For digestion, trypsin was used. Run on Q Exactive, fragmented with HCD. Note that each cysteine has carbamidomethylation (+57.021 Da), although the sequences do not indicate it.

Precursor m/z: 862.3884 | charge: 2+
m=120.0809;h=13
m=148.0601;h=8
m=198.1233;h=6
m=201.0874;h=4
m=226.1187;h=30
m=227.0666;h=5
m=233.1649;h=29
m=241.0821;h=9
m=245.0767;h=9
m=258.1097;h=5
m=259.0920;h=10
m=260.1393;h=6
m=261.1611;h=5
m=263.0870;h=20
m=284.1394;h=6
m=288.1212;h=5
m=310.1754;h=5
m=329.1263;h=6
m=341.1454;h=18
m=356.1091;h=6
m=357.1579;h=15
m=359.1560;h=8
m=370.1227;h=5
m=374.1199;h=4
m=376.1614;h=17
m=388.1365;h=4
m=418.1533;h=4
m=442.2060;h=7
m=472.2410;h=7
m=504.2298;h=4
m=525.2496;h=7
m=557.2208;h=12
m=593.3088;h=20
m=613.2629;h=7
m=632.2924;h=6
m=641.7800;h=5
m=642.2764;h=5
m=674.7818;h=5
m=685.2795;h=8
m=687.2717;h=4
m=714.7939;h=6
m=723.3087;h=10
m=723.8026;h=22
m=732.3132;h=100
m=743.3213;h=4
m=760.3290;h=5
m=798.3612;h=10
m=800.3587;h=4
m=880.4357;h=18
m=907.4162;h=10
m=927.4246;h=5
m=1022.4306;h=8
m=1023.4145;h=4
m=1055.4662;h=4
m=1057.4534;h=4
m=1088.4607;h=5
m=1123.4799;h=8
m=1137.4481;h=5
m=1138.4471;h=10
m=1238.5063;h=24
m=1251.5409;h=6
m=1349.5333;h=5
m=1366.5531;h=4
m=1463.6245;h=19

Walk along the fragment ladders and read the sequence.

Since the precursor at m/z 862.3884 has charge 2+, its neutral mass is 1722.762 Da.

Beginning at water plus a proton (19.018), read the y ions from the C-terminus:
y ion 376.1614: +357.1436 = unidentified residues
y ion 504.2298: +128.0684 = Q
y ion 760.3290: +256.0992 = possibly Q + Q
y ion 907.4162: +147.0872 = F
y ion 1022.4306: +115.0144 = D
y ion 1123.4799: +101.0493 = T
y ion 1238.5063: +115.0264 = D
y ion 1366.5531: +128.0468 = Q
y ion 1463.6245: +97.0714 = P
Final y -> MH+: 260.15 = a gap that may be F + L/I (this step gives no order)

Putting the steps together: [gap 260.15]PQDTDF[gap 256.0992]Q[gap 357.1436]. This is not a full sequence.

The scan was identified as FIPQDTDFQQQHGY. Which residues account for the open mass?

The gap of 260.15 is FI, calculated 260.152.
The gap of 256.0992 is QQ, calculated 256.117.
The gap of 357.1436 is HGY, calculated 357.144.
Calculated mass 1722.764 Da; observed 1722.762 Da.

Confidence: firm
Fragment assignments:
- y3, 376.1614
- y4, 504.2298
- y6, 760.3290
- y7, 907.4162
- y8, 1022.4306
- y9, 1123.4799
- y10, 1238.5063
- y11, 1366.5531
- y12, 1463.6245
- y12++, 732.3132
- b2, 261.1611
- y6-NH3, 743.3213
- y11-NH3, 1349.5333
- y11-H2O++, 674.7818
- y12-H2O++, 723.3087
- y12-NH3++, 723.8026
- b7-NH3, 800.3587
- a2, 233.1649
- PQ-CO internal, 198.1233
- PQ internal, 226.1187
- PQD internal, 341.1454
- PQDTD internal, 557.2208
- F immonium, 120.0809